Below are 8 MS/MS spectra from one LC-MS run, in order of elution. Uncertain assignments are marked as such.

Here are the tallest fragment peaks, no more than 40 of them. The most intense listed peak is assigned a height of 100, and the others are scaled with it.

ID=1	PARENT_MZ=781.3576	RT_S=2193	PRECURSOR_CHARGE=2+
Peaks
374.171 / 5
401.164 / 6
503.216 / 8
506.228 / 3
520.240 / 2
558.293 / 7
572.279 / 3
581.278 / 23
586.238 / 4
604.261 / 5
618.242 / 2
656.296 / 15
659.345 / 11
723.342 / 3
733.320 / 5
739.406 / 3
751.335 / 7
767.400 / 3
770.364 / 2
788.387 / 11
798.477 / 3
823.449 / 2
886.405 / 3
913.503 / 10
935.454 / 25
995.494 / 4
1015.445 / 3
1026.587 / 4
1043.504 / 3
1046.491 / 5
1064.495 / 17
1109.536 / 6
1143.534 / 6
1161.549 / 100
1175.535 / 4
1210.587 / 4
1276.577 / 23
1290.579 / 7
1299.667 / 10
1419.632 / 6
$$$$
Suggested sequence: AAE(+14.02)DPEFETFYTK
Match probability: 0.80
Other candidates: AAED(+14.02)PEFETFYTK (confidence 0.10)
Protein: Photosystem II D2 protein (psbD, P56761) | Measured neutral mass: 1560.701 Da
Peak assignments for the leading candidate: y4 558.293; y5 659.345; y6 788.387; y7 935.454; y8 1064.495; y9 1161.549; y9 2+ 581.278; y10 1276.577; y11 1419.632; b4 401.164; y8-H2O 1046.491; y9-H2O 1143.534; int PEF 374.171; int PEFE 503.216; int PEFET 604.261; int PEFETF 751.335

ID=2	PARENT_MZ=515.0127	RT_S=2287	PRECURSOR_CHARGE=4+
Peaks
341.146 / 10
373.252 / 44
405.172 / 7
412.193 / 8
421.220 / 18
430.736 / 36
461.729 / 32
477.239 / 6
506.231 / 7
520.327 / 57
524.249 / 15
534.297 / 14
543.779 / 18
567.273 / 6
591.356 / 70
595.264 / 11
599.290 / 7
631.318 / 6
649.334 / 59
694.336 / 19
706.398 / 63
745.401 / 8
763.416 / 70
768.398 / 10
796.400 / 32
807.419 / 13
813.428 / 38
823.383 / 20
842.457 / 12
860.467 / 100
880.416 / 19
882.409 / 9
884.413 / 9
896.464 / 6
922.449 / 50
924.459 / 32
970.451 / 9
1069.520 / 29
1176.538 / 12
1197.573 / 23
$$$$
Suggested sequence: VC(+71.04)PSHVLDFQPGDAFVVR
Match probability: 0.70
Other candidates: none of these (confidence 0.30)
Measured neutral mass: 2056.022 Da
Peak assignments: y3 373.252; y4 520.327; y5 591.356; y6 706.398; y7 763.416; y8 860.467; y8 2+ 430.736; b5 595.264; b6 694.336; b7 807.419; b8 922.449; b8 2+ 461.729; b9 1069.520; b10 1197.573; b10 2+ 599.290; y7-H2O 745.401; y8-H2O 842.457; a5 567.273; int PGDA 341.146; int PSHV 421.220; int PSHVLD 649.334

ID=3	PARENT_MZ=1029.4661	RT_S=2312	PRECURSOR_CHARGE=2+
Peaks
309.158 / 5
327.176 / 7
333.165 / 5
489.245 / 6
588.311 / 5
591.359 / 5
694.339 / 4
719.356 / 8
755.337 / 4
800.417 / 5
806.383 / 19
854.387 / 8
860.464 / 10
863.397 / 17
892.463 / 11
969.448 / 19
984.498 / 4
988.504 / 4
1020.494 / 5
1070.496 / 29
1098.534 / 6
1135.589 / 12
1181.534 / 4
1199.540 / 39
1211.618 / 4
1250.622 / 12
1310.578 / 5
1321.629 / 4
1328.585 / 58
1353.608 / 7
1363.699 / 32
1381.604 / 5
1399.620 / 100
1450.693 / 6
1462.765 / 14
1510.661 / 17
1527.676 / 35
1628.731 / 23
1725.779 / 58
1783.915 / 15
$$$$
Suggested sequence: AFNPTQAEETYSMVT(+27.99)ANR
Match probability: 0.85
Other candidates: none of these (confidence 0.15)
Chemical formula: C87H132N24O32S | Protein: Photosystem II D2 protein (psbD, P56761) | Measured neutral mass: 2056.918 Da
Peak assignments: y4 489.245; y5 588.311; y6 719.356; y7 806.383; y8 969.448; y9 1070.496; y10 1199.540; y11 1328.585; y12 1399.620; y13 1527.676; y14 1628.731; y15 1725.779; y15 2+ 863.397; y10-H2O 1181.534; y11-H2O 1310.578; y12-H2O 1381.604; y13-NH3 1510.661; y13-H2O 2+ 755.337; y15-H2O 2+ 854.387

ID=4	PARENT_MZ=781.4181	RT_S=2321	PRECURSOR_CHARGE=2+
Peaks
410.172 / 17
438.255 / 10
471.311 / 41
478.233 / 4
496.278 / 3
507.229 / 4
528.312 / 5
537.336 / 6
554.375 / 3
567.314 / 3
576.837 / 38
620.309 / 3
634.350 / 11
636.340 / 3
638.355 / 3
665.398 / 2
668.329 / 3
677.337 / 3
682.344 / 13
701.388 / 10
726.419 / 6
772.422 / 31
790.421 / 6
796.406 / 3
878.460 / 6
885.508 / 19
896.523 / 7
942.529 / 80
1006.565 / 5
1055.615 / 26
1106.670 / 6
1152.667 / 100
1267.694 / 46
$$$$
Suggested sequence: FFDPLGLAS(+27.99)DPVKK
Match probability: 0.50
Other candidates: FFDPLGLASDPVK(+27.99)K (confidence 0.35); none of these (confidence 0.15)
Protein: Chlorophyll a-b binding protein CP29.2, chloroplastic (LHCB4.2, Q9XF88) | Measured neutral mass: 1560.822 Da
Peak assignments for the leading candidate: y6 701.388; y7 772.422; y8 885.508; y9 942.529; y10 1055.615; y10 2+ 528.312; y11 1152.667; y11 2+ 576.837; y12 1267.694; y12 2+ 634.350; b3 410.172; b4 507.229; b5 620.309; b6 677.337; b7 790.421; int PLGLAS(+27.99) 567.314

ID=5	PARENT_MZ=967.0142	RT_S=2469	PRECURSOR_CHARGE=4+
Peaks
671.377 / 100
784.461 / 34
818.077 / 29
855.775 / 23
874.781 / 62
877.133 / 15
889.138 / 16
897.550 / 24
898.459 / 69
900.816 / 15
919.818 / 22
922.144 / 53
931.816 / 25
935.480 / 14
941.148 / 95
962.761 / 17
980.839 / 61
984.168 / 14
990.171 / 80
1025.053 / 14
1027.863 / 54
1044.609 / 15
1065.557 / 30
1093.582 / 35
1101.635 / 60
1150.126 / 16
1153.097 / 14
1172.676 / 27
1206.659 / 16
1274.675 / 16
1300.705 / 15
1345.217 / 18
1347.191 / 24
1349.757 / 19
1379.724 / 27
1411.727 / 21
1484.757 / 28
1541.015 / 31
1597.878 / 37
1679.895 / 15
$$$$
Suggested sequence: KPENFAKYQAFELIHARW(+3.99)AM(+15.99)LGAAGFIIPEALNK
Match probability: 0.35
Other candidates: none of these (confidence 0.65)
Measured neutral mass: 3864.028 Da
Peak assignments: y6 671.377; y7 784.461; y8 897.550; y9 1044.609; y10 1101.635; y11 1172.676; y19 2+ 1025.053; y20 2+ 1093.582; y21 2+ 1150.126; y22 2+ 1206.659; b14 1679.895; b19 2+ 1153.097; b20 3+ 818.077; b21 3+ 855.775; b22 3+ 874.781; b23 2+ 1347.191; b23 3+ 898.459; b24 3+ 922.144; b25 3+ 941.148; b26 2+ 1484.757; b26 3+ 990.171; b27 3+ 1027.863; b28 3+ 1065.557; b16-H2O 2+ 935.480; precursor-NH3 4+ 962.761

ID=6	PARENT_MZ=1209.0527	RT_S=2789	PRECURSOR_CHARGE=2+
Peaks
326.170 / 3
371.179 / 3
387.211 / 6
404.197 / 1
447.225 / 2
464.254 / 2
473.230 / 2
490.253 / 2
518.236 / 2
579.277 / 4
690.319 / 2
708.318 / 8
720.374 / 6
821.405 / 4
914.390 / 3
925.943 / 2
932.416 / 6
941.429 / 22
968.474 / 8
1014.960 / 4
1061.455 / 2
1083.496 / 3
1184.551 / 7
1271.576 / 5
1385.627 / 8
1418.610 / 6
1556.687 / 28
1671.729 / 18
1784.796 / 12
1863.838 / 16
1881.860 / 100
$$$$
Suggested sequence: GLMSFPLDGNNSTDFIEDW(+31.99)VK
Match probability: 0.90
Chemical formula: C107H157N25O37S | Measured neutral mass: 2416.091 Da
Peak assignments: y3 464.254; y4 579.277; y5 708.318; y6 821.405; y7 968.474; y8 1083.496; y9 1184.551; y10 1271.576; y11 1385.627; y13 1556.687; y14 1671.729; y15 1784.796; y16 1881.860; y16 2+ 941.429; y17 2+ 1014.960; y3-NH3 447.225; y5-H2O 690.319; y16-H2O 1863.838; y16-H2O 2+ 932.416; b4-H2O 371.179; b5-H2O 518.236; int PLD 326.170

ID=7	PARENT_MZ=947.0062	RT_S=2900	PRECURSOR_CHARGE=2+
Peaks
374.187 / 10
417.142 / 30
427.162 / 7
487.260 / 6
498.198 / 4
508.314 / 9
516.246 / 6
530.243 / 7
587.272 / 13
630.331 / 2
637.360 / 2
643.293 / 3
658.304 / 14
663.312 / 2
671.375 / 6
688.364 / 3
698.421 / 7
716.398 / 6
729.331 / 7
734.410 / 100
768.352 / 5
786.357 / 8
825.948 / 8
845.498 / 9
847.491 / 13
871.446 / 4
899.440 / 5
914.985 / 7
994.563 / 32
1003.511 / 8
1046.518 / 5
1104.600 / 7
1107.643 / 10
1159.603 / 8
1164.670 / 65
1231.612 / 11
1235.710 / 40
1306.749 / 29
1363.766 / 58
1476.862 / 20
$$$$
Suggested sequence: (+27.99)-WAMLGAAGIFIPEFLTK
Match probability: 0.85
Other candidates: none of these (confidence 0.15)
Chemical formula: C92H137N19O22S | Measured neutral mass: 1891.998 Da
Peak assignments: y4 508.314; y5 637.360; y6 734.410; y7 847.491; y8 994.563; y9 1107.643; y10 1164.670; y11 1235.710; y12 1306.749; y13 1363.766; y14 1476.862; b4 530.243; b5 587.272; b6 658.304; b7 729.331; b8 786.357; b9 899.440; b10 1046.518; b11 1159.603; y6-H2O 716.398; b8-H2O 768.352; a9 871.446; int FIPE 487.260

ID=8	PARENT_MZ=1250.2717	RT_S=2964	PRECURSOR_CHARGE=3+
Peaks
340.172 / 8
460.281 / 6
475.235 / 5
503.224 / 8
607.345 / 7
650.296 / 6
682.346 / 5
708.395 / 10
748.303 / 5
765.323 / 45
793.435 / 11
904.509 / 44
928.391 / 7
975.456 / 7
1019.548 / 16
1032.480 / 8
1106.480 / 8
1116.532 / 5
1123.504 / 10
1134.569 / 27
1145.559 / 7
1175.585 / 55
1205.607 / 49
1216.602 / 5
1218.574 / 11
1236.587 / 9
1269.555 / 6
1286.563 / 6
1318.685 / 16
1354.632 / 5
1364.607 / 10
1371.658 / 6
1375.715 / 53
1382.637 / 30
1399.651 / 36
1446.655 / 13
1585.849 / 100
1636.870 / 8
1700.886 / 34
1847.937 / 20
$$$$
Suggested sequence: INGLDGVGEGND(-18.01)LYPGGQYFDPLGLADDPVTFAELK
Match probability: 0.15
Other candidates: INGLD(-18.01)GVGEGNDLYPGGQYFDPLGLADDPVTFAELK (confidence 0.15); none of these (confidence 0.70)
Measured neutral mass: 3747.793 Da
Peak assignments for the leading candidate: y4 460.281; y5 607.345; y6 708.395; y8 904.509; y9 1019.548; y10 1134.569; y11 1205.607; y12 1318.685; y13 1375.715; y15 1585.849; y15 2+ 793.435; y16 1700.886; y17 1847.937; y22 2+ 1175.585; b12 1123.504; b13 1236.587; b14 1399.651; b12-NH3 1106.480; b13-H2O 1218.574; b14-NH3 1382.637; a14 1371.658; int PGGQY 503.224; int PGGQYF 650.296

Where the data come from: Biological source: Arabidopsis thaliana. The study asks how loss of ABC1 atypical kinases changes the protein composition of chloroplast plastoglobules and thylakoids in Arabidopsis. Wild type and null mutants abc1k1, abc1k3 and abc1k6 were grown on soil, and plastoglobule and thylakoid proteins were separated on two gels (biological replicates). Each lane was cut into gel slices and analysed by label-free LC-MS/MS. Peptides were produced with trypsin as the protease. Instrument | Q Exactive.